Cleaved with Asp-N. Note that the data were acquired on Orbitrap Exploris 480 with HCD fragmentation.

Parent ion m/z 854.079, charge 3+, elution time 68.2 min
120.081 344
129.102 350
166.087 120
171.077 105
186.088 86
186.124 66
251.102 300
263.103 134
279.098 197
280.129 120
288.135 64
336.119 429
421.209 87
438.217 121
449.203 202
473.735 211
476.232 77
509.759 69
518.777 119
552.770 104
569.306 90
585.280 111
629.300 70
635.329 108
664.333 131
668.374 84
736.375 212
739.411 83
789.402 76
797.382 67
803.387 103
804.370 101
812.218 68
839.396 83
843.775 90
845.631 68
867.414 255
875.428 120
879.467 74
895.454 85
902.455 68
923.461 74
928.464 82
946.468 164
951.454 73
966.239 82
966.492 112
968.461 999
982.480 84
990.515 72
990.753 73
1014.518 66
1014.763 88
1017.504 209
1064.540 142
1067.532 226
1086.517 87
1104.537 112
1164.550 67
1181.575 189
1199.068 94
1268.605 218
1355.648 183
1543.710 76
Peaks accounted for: y1 (166.09), y2 (280.13), y6 (635.33), y7 (736.38), y8 (867.41), y9 (968.46), y10 (1067.53), y11 (1181.58), y12 (1268.61), y13 (1355.65), y15 (1543.71), b2 (279.10), b3 (336.12), b4 (449.20), b6 (664.33), b8 (875.43), b8^2+ (438.22), b9 (946.47), b9^2+ (473.74), b10 (1017.50), b11 (1104.54), b11^2+ (552.77), y2-NH3 (263.10), y11-NH3 (1164.55), b11-H2O (1086.52), a2 (251.10), a4 (421.21), internal-NA (186.09), imm. F (120.08)
Peptide call: DYGIKSPNAASTSSNVTMTRGAANF
Match probability: 99%
Mods: none; Monoisotopic mass: 2559.2024 Da; Intensity explained: 64%; Bonds covered: 18 of 24; Precursor neutral mass: 2559.215 Da; Order not fixed by the main ion series: D1-Y2, K5-S6, P7-N8, R20-A23